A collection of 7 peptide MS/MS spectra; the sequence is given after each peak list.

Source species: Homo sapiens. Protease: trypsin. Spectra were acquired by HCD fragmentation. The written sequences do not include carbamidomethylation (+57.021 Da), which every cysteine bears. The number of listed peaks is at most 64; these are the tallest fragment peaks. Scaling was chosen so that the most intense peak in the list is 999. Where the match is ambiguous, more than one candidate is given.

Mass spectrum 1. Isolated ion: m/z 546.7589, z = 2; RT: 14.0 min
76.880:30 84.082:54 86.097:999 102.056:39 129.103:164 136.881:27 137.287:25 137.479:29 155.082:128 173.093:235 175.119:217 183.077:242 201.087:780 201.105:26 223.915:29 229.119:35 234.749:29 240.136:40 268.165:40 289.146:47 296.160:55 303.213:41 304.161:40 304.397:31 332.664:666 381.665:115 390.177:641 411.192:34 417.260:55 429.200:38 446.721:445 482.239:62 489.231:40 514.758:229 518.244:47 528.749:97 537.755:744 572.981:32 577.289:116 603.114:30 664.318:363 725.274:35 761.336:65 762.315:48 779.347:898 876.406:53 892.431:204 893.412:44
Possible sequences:
#1 EALN(+0.98)SCNKR, probability 99%
Chemical formula: C42H73N15O17S; Species: Homo sapiens
Annotated peaks:
76.880 30 unassigned
84.082 54 imm(K-NH3)
86.097 999 imm(L/I)
102.056 39 a1
129.103 164 unassigned
136.881 27 unassigned
137.287 25 unassigned
137.479 29 unassigned
155.082 128 unassigned
173.093 235 a2
175.119 217 y1
183.077 242 b2-H2O
201.087 780 b2
201.105 26 unassigned
223.915 29 unassigned
229.119 35 internal LN(+0.98)
234.749 29 unassigned
240.136 40 unassigned
268.165 40 unassigned
289.146 47 y4 2+
296.160 55 b3-H2O
303.213 41 y2
304.161 40 unassigned
304.397 31 unassigned
332.664 666 y5 2+
381.665 115 y6-NH3 2+
390.177 641 y6 2+
411.192 34 b4-H2O
417.260 55 y3
429.200 38 b4
446.721 445 y7 2+
482.239 62 y8 2+
489.231 40 unassigned
514.758 229 unassigned
518.244 47 unassigned
528.749 97 unassigned
537.755 744 p-H2O 2+
572.981 32 unassigned
577.289 116 y4
603.114 30 unassigned
664.318 363 y5
725.274 35 unassigned
761.336 65 y6-H2O
762.315 48 y6-NH3
779.347 898 y6
876.406 53 unassigned
892.431 204 y7
893.412 44 unassigned

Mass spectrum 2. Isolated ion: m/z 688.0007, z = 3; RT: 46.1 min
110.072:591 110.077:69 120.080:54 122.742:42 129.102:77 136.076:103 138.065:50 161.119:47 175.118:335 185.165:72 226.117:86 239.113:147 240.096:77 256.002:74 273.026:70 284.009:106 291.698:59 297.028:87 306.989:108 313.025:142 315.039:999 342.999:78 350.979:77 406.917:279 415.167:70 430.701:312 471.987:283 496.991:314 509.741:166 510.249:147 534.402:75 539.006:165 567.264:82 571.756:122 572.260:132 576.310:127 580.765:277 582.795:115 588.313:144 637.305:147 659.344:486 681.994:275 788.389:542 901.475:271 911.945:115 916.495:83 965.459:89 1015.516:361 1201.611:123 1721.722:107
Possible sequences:
#1 HTLEQHNWNIEAAVQDR at M+1, probability 90%
Chemical formula: C88H133N29O29; Species: Homo sapiens
Annotated peaks:
110.072 591 imm(H)
110.077 69 unassigned
120.080 54 unassigned
122.742 42 unassigned
129.102 77 unassigned
136.076 103 unassigned
138.065 50 unassigned
161.119 47 unassigned
175.118 335 y1
185.165 72 unassigned
226.117 86 unassigned
239.113 147 b2
240.096 77 unassigned
256.002 74 unassigned
273.026 70 unassigned
284.009 106 unassigned
291.698 59 unassigned
297.028 87 unassigned
306.989 108 unassigned
313.025 142 unassigned
315.039 999 unassigned
342.999 78 unassigned
350.979 77 unassigned
406.917 279 unassigned
415.167 70 unassigned
430.701 312 b7 2+
471.987 283 unassigned
496.991 314 unassigned
509.741 166 unassigned
510.249 147 unassigned
534.402 75 unassigned
539.006 165 unassigned
567.264 82 unassigned
571.756 122 b9-H2O 2+
572.260 132 b9-NH3 2+
576.310 127 unassigned
580.765 277 b9 2+
582.795 115 unassigned
588.313 144 y5
637.305 147 b10 2+
659.344 486 y6
681.994 275 p-NH3 3+
788.389 542 y7
901.475 271 y8
911.945 115 y15 2+
916.495 83 unassigned
965.459 89 unassigned
1015.516 361 y9
1201.611 123 y10
1721.722 107 unassigned

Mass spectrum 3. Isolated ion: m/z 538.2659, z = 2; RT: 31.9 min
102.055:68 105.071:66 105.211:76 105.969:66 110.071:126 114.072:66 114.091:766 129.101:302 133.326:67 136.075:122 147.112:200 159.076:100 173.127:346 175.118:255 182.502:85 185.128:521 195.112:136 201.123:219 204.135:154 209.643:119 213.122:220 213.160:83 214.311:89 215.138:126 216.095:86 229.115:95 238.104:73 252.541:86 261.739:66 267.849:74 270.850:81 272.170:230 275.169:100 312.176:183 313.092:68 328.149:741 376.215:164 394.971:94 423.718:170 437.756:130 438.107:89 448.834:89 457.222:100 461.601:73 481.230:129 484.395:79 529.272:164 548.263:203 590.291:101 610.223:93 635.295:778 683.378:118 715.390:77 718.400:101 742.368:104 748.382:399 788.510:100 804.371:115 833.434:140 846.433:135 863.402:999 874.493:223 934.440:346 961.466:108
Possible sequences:
#1 (+42.01)-VADISGDTQK, probability 99%
Chemical formula: C44H74N12O19; Species: Homo sapiens
Annotated peaks:
102.055 68 unassigned
105.071 66 unassigned
105.211 76 unassigned
105.969 66 unassigned
110.071 126 unassigned
114.072 66 unassigned
114.091 766 a1
129.101 302 y1-H2O
133.326 67 unassigned
136.075 122 unassigned
147.112 200 y1
159.076 100 unassigned
173.127 346 internal IS-CO
175.118 255 unassigned
182.502 85 unassigned
185.128 521 a2
195.112 136 b2-H2O
201.123 219 internal IS
204.135 154 unassigned
209.643 119 unassigned
213.122 220 b2
213.160 83 unassigned
214.311 89 unassigned
215.138 126 unassigned
216.095 86 unassigned
229.115 95 internal DI
238.104 73 unassigned
252.541 86 unassigned
261.739 66 unassigned
267.849 74 unassigned
270.850 81 unassigned
272.170 230 unassigned
275.169 100 y2
312.176 183 unassigned
313.092 68 unassigned
328.149 741 b3
376.215 164 y3
394.971 94 unassigned
423.718 170 unassigned
437.756 130 unassigned
438.107 89 unassigned
448.834 89 unassigned
457.222 100 unassigned
461.601 73 unassigned
481.230 129 unassigned
484.395 79 unassigned
529.272 164 unassigned
548.263 203 y5
590.291 101 unassigned
610.223 93 unassigned
635.295 778 y6
683.378 118 unassigned
715.390 77 unassigned
718.400 101 unassigned
742.368 104 unassigned
748.382 399 y7
788.510 100 unassigned
804.371 115 unassigned
833.434 140 unassigned
846.433 135 unassigned
863.402 999 y8
874.493 223 unassigned
934.440 346 y9
961.466 108 unassigned

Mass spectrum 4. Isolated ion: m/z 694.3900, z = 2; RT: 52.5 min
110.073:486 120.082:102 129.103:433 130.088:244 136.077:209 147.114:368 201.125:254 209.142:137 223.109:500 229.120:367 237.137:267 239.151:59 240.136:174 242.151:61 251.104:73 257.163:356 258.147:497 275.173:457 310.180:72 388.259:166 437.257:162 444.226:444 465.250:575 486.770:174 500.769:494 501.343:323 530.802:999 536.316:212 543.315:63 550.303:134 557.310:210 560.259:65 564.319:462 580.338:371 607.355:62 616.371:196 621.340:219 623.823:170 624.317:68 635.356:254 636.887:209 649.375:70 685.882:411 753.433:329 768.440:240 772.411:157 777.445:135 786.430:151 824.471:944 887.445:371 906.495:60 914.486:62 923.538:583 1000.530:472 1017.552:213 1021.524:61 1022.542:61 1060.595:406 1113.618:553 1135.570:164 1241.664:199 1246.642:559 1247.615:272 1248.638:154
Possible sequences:
#1 N(+0.98)LVHVAHDLIQK, probability 90%
Chemical formula: C62H102N18O18; Species: Homo sapiens
Annotated peaks:
110.073 486 imm(H)
120.082 102 unassigned
129.103 433 y1-H2O
130.088 244 y1-NH3
136.077 209 unassigned
147.114 368 y1
201.125 254 a2
209.142 137 internal VH-CO
223.109 500 unassigned
229.120 367 b2
237.137 267 internal VH
239.151 59 unassigned
240.136 174 unassigned
242.151 61 internal IQ
251.104 73 unassigned
257.163 356 y2-H2O
258.147 497 y2-NH3
275.173 457 y2
310.180 72 b3-H2O
388.259 166 y3
437.257 162 a4
444.226 444 b8 2+
465.250 575 b4
486.770 174 unassigned
500.769 494 b9 2+
501.343 323 y4
530.802 999 y9 2+
536.316 212 unassigned
543.315 63 unassigned
550.303 134 unassigned
557.310 210 b10 2+
560.259 65 unassigned
564.319 462 b5
580.338 371 y10 2+
607.355 62 unassigned
616.371 196 y5
621.340 219 b11 2+
623.823 170 unassigned
624.317 68 unassigned
635.356 254 b6
636.887 209 unassigned
649.375 70 unassigned
685.882 411 p-NH3 2+
753.433 329 y6
768.440 240 unassigned
772.411 157 b7
777.445 135 unassigned
786.430 151 unassigned
824.471 944 y7
887.445 371 b8
906.495 60 unassigned
914.486 62 unassigned
923.538 583 y8
1000.530 472 b9
1017.552 213 unassigned
1021.524 61 unassigned
1022.542 61 unassigned
1060.595 406 y9
1113.618 553 b10
1135.570 164 unassigned
1241.664 199 b11
1246.642 559 unassigned
1247.615 272 unassigned
1248.638 154 unassigned

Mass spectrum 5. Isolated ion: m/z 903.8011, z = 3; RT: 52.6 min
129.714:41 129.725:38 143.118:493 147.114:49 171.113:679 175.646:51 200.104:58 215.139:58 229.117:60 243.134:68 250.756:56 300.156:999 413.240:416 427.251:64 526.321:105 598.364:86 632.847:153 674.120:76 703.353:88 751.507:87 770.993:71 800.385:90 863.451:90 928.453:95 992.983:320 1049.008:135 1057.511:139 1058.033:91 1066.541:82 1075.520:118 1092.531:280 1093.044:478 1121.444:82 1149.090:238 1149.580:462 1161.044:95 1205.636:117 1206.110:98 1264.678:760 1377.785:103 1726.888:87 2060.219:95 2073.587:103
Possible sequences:
#1 AVEILAQEMMTDLPSSFEEKSIIK, probability 90%
Chemical formula: C119H197N27O40S2; Species: Homo sapiens
Annotated peaks:
129.714 41 unassigned
129.725 38 unassigned
143.118 493 a2
147.114 49 y1
171.113 679 b2
175.646 51 unassigned
200.104 58 internal AQ
215.139 58 internal EI-CO
229.117 60 internal VE
243.134 68 internal EI
250.756 56 unassigned
300.156 999 b3
413.240 416 b4
427.251 64 unassigned
526.321 105 b5
598.364 86 unassigned
632.847 153 y11 2+
674.120 76 unassigned
703.353 88 unassigned
751.507 87 unassigned
770.993 71 unassigned
800.385 90 unassigned
863.451 90 unassigned
928.453 95 y16 2+
992.983 320 y17 2+
1049.008 135 unassigned
1057.511 139 unassigned
1058.033 91 unassigned
1066.541 82 unassigned
1075.520 118 unassigned
1092.531 280 y19 2+
1093.044 478 unassigned
1121.444 82 unassigned
1149.090 238 y20 2+
1149.580 462 unassigned
1161.044 95 unassigned
1205.636 117 y21 2+
1206.110 98 unassigned
1264.678 760 y11
1377.785 103 y12
1726.888 87 unassigned
2060.219 95 unassigned
2073.587 103 unassigned

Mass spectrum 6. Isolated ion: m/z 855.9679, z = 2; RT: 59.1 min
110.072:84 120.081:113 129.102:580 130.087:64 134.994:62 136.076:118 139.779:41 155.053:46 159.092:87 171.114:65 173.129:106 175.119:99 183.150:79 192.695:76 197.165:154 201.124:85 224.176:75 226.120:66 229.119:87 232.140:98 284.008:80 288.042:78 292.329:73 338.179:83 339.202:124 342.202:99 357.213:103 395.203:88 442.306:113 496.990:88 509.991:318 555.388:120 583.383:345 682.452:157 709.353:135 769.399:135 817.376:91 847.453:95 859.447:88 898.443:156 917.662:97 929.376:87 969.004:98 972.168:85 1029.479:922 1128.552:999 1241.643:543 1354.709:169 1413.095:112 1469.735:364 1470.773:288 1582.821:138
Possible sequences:
#1 KLDLLVMENLFYGR, probability 99%
Chemical formula: C79H127N19O21S; Species: Homo sapiens
Annotated peaks:
110.072 84 unassigned
120.081 113 imm(F)
129.102 580 unassigned
130.087 64 unassigned
134.994 62 unassigned
136.076 118 imm(Y)
139.779 41 unassigned
155.053 46 unassigned
159.092 87 unassigned
171.114 65 unassigned
173.129 106 unassigned
175.119 99 y1
183.150 79 unassigned
192.695 76 unassigned
197.165 154 unassigned
201.124 85 internal LD-CO
224.176 75 b2-H2O
226.120 66 unassigned
229.119 87 internal LD
232.140 98 y2
284.008 80 unassigned
288.042 78 unassigned
292.329 73 unassigned
338.179 83 unassigned
339.202 124 b3-H2O
342.202 99 internal LDL
357.213 103 b3
395.203 88 y3
442.306 113 unassigned
496.990 88 unassigned
509.991 318 unassigned
555.388 120 a5
583.383 345 b5
682.452 157 b6
709.353 135 unassigned
769.399 135 y6
817.376 91 unassigned
847.453 95 p-NH3 2+
859.447 88 unassigned
898.443 156 y7
917.662 97 unassigned
929.376 87 unassigned
969.004 98 unassigned
972.168 85 unassigned
1029.479 922 y8
1128.552 999 y9
1241.643 543 y10
1354.709 169 y11
1413.095 112 unassigned
1469.735 364 y12
1470.773 288 unassigned
1582.821 138 y13

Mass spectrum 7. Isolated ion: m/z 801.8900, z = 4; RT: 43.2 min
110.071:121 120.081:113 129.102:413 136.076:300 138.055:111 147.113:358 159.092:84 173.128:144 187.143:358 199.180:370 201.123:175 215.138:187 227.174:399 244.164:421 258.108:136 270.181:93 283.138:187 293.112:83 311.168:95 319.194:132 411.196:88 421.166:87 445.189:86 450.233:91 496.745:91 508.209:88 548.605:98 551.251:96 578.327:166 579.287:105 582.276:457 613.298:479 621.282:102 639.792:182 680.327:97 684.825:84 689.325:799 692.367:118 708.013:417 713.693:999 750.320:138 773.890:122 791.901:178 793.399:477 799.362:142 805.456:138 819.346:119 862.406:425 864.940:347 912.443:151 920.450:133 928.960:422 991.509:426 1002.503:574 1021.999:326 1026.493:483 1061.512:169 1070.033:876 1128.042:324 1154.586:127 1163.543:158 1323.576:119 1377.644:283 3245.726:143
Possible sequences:
#1 LSQEYESIDPGQQFTWEHSNLEVNKPK at M+1, probability 85%
Chemical formula: C142H211N37O48; Species: Homo sapiens
Annotated peaks:
110.071 121 imm(H)
120.081 113 imm(F)
129.102 413 y1-H2O
136.076 300 imm(Y)
138.055 111 unassigned
147.113 358 y1
159.092 84 imm(W)
173.128 144 a2
187.143 358 unassigned
199.180 370 unassigned
201.123 175 b2
215.138 187 unassigned
227.174 399 unassigned
244.164 421 y2
258.108 136 unassigned
270.181 93 unassigned
283.138 187 internal PGQ
293.112 83 unassigned
311.168 95 b3-H2O
319.194 132 unassigned
411.196 88 internal PGQQ
421.166 87 unassigned
445.189 86 internal ESID
450.233 91 unassigned
496.745 91 unassigned
508.209 88 unassigned
548.605 98 unassigned
551.251 96 unassigned
578.327 166 unassigned
579.287 105 unassigned
582.276 457 unassigned
613.298 479 unassigned
621.282 102 b5
639.792 182 unassigned
680.327 97 unassigned
684.825 84 unassigned
689.325 799 unassigned
692.367 118 unassigned
708.013 417 unassigned
713.693 999 y18 3+
750.320 138 b6
773.890 122 unassigned
791.901 178 unassigned
793.399 477 unassigned
799.362 142 unassigned
805.456 138 unassigned
819.346 119 b7-H2O
862.406 425 unassigned
864.940 347 y14 2+
912.443 151 unassigned
920.450 133 y15-NH3 2+
928.960 422 y15 2+
991.509 426 unassigned
1002.503 574 unassigned
1021.999 326 unassigned
1026.493 483 unassigned
1061.512 169 y18-NH3 2+
1070.033 876 y18 2+
1128.042 324 unassigned
1154.586 127 unassigned
1163.543 158 unassigned
1323.576 119 unassigned
1377.644 283 unassigned
3245.726 143 unassigned